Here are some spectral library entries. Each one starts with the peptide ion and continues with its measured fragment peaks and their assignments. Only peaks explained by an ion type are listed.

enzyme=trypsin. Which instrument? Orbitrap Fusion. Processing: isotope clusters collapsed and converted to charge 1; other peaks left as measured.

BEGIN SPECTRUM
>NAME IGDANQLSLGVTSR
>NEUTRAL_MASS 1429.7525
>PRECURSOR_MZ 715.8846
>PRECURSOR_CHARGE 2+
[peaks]
101.07 25 <imm(Q)>
171.11 29 <b2>
175.12 50 <y1>
244.09 22 <int GDA>
286.14 67 <b3>
363.20 34 <y3>
454.19 13 <b5-NH3>
471.22 19 <b5>
519.29 92 <y5>
582.25 12 <b6-NH3>
632.38 20 <y6>
719.41 100 <y7>
832.49 76 <y8>
END SPECTRUM
Posterior probability: 0.99